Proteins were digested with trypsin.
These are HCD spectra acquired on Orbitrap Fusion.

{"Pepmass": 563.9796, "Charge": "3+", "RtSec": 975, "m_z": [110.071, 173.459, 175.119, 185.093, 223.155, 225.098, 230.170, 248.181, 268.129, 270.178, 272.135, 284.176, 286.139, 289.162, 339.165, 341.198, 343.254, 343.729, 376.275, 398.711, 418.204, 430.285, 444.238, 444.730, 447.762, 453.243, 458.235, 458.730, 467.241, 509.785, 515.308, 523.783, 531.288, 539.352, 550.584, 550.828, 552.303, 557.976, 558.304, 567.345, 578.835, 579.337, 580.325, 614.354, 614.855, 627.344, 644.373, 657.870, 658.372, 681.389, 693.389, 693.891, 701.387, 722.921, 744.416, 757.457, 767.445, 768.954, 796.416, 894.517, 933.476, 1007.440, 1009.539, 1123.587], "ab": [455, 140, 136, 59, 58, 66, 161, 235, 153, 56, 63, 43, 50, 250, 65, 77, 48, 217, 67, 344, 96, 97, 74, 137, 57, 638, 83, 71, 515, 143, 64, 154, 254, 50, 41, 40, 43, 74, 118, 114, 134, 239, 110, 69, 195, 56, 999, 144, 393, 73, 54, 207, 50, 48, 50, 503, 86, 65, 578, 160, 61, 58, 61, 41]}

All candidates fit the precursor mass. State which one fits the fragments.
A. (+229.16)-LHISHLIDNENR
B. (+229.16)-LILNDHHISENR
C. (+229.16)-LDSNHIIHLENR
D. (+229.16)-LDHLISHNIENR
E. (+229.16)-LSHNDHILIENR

Answer: E
Matched b and y ions: 5 for A, 5 for B, 11 for C, 7 for D and 23 for E.

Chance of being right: 0.99
Ion assignments:
110.071  imm. H
175.119  y1+
225.098  internal SH
230.170  tag ion
272.135  y2-NH3+
284.176  b3++
289.162  y2+
341.198  b4++
343.254  b1+
398.711  b5++
418.204  y3+
430.285  b2+
447.762  y7++
458.235  b6-H2O++
458.730  b6-NH3++
467.241  b6++
523.783  b7++
531.288  y4+
539.352  a3+
557.976  precursor-H2O+++
558.304  precursor-NH3+++
567.345  b3+
580.325  b8++
627.344  y5-NH3+
644.373  y5+
681.389  b4+
701.387  b10++
757.457  y6+
796.416  b5+
894.517  y7+
933.476  b6+
1009.539  y8+
1123.587  y9+